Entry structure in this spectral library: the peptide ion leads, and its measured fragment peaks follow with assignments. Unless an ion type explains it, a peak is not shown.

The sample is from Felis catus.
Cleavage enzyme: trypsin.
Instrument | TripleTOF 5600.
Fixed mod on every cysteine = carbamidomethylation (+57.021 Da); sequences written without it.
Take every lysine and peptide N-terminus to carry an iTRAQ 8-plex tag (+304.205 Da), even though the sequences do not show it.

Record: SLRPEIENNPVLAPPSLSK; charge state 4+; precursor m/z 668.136
<peaks>
- 395.232 : 21 "int. PPSL"
- 418.271 : 39 "y5 2+"
- 451.321 : 47 "y1"
- 466.783 : 79 "y6 2+"
- 538.351 : 42 "y2"
- 565.321 : 36 "b7 2+"
- 651.427 : 32 "y3"
- 679.382 : 95 "b9 2+"
- 727.905 : 42 "b10 2+"
- 738.476 : 42 "y4"
- 835.523 : 64 "y5"
- 932.582 : 25 "y6"
- 1243.677 : 100 "b8"
- 1340.703 : 42 "b9-NH3"
- 1357.740 : 42 "b9"
- 1553.844 : 57 "b11"
</peaks>
ID confidence: 99%

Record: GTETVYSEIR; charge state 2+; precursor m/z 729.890
<peaks>
- 136.076 : 37 "imm(Y)"
- 158.093 : 37 "y1-NH3"
- 175.118 : 100 "y1"
- 288.204 : 95 "y2"
- 362.236 : 53 "b1"
- 693.371 : 79 "b4"
- 792.438 : 68 "b5"
- 1153.564 : 38 "b8-H2O"
- 1171.587 : 53 "b8"
</peaks>
ID confidence: 99%

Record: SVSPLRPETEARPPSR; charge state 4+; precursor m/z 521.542
<peaks>
- 112.088 : 27 "imm(R-NH3)"
- 175.119 : 50 "y1"
- 342.182 : 19 "y3-NH3"
- 342.198 : 26 "y6 2+"
- 359.207 : 36 "y3"
- 392.242 : 45 "b1"
- 438.247 : 20 "y4-H2O"
- 439.226 : 25 "y4-NH3"
- 456.259 : 100 "y4"
- 473.307 : 20 "b2-H2O"
- 491.309 : 20 "b2"
- 578.346 : 44 "b3"
- 666.366 : 24 "y6-NH3"
- 913.484 : 24 "y8"
- 1122.565 : 28 "y10-NH3"
- 1139.580 : 31 "y10"
- 1575.827 : 22 "y14-NH3"
</peaks>
ID confidence: 99%